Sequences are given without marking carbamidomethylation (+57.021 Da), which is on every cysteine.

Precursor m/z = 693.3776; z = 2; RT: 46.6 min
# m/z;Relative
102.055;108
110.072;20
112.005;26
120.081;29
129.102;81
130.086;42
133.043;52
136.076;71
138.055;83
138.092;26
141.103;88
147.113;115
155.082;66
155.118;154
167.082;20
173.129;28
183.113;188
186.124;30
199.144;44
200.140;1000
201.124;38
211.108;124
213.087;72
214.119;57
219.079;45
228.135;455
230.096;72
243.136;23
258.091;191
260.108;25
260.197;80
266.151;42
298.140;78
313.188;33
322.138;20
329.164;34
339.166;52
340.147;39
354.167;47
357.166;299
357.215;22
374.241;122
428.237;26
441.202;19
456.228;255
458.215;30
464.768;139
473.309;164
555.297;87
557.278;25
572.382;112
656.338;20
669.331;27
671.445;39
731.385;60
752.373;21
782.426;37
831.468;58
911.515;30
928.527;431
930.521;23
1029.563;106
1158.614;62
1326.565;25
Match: NLETPCVVVNLK
Confidence in the match: 99%
Molecular formula: C60H104N16O19S
Monoisotopic mass: 1384.7384 Da
Mass error: +1.6 ppm
Intensity explained: 71%
Backbone bonds with an ion: 10 of 11
Protein match: ornithine decarboxylase (TPE_1508, S6A023)
Position in protein: 21-32
Measured neutral mass: 1384.741 Da
Fragment assignments: 147.11 y1; 260.20 y2; 374.24 y3; 473.31 y4; 572.38 y5; 671.45 y6; 831.47 y7; 928.53 y8; 464.77 y8(2+); 1029.56 y9; 1158.61 y10; 228.14 b2; 129.10 y1-18; 130.09 y1-17; 357.22 y3-17; 911.52 y8-17; 211.11 b2-17; 339.17 b3-18; 340.15 b3-17; 441.20 b4-17; 200.14 a2; 186.12 int VN-28; 199.14 int VV; 214.12 int VN; 230.10 int PC-28; 243.14 int LE; 258.09 int PC; 260.11 int CV; 313.19 int VVN; 456.23 int PCVV; 555.30 int PCVVV; 102.06 immonium E; 133.04 immonium C(cam)

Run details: Sample details: organism: Treponema pedis; material: cell pellet. The digest was prepared with trypsin. Note that the instrument was Q Exactive.